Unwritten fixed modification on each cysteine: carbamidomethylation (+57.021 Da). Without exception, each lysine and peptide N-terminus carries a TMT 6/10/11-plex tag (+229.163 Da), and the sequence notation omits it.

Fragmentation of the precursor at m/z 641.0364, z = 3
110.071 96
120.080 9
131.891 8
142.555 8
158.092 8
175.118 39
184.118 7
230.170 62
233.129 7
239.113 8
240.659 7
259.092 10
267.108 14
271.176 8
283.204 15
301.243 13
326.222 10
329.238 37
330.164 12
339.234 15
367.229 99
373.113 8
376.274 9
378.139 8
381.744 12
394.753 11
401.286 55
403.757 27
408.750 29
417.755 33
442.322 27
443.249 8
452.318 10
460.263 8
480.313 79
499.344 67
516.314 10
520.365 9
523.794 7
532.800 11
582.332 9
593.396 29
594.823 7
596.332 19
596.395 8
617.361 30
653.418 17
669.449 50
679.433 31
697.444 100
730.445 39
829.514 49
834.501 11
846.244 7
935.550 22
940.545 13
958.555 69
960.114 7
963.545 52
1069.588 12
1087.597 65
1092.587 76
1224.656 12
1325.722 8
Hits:
1. VLGPTHEEVITDLIR: 99%
Modifications: only the fixed ones | Molecular formula: C83[13C]4H146N21[15N]O26 | Share of listed intensity explained: 72% | Termini: one end was not made by the enzyme | Order not shown by the fragments: none
Assigned peaks:
mz,ion
110.071,immonium H
158.092,y1-NH3
175.118,y1
230.170,whole tag
239.113,int. TH
259.092,int. EE
267.108,int. HE
271.176,y2-NH3
301.243,a1
329.238,b1
330.164,int. ITD
401.286,y3
408.750,b6-H2O++
417.755,b6++
442.322,b2
443.249,int. EVIT
499.344,b3
516.314,y4
596.332,b9++
596.395,b4
617.361,y5
669.449,a5
679.433,b5-H2O
697.444,b5
730.445,y6
829.514,y7
834.501,b6
935.550,a7
940.545,y8-H2O
958.555,y8
963.545,b7
1069.588,y9-H2O
1087.597,y9
1092.587,b8
1224.656,y10

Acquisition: The digestion used trypsin. Measurements were performed with Orbitrap Fusion Lumos as the instrument.